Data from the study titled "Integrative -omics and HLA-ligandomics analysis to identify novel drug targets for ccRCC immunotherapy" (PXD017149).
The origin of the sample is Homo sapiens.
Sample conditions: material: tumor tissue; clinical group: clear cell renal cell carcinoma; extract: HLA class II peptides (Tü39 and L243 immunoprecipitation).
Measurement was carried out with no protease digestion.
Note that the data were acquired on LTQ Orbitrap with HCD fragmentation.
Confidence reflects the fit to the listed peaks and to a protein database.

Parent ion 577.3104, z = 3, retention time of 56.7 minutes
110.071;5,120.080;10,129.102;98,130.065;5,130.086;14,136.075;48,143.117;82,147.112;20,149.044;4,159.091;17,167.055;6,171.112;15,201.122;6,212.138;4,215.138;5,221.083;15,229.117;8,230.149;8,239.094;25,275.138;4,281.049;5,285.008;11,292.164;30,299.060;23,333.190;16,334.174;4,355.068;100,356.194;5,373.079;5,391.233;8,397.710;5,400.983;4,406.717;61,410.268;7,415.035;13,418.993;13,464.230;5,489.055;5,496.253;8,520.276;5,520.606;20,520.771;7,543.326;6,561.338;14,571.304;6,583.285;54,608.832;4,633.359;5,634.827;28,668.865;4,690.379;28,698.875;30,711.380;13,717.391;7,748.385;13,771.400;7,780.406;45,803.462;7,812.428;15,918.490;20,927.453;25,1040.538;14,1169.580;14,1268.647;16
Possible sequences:
  GIYKVEIDTKSYWK	medium
  GLYKVELDTKSYWK	very low
The sequence fits with Ile and with Leu.
Measured neutral mass: 1728.909 Da
Explained peaks (top candidate):
mz,ion
147.112,y(1)
333.190,y(2)
496.253,y(3)
583.285,y(4)
711.380,y(5)
356.194,y(5)++
812.428,y(6)
406.717,y(6)++
927.453,y(7)
464.230,y(7)++
1040.538,y(8)
520.771,y(8)++
1169.580,y(9)
1268.647,y(10)
634.827,y(10)++
698.875,y(11)++
780.406,y(12)++
520.606,y(12)+++
171.112,b(2)
334.174,b(3)
561.338,b(5)
690.379,b(6)
803.462,b(7)
918.490,b(8)
129.102,y(1)-H2O
130.086,y(1)-NH3
397.710,y(6)-H2O++
771.400,y(12)-H2O++
543.326,b(5)-H2O
608.832,b(11)-H2O++
143.117,a(2)
571.304,precursor-H2O+++
201.122,int. VE-CO
212.138,int. TK-H2O
229.117,int. VE
230.149,int. TK
292.164,int. YK
391.233,int. YKV
520.276,int. YKVE
136.075,immonium Y
159.091,immonium W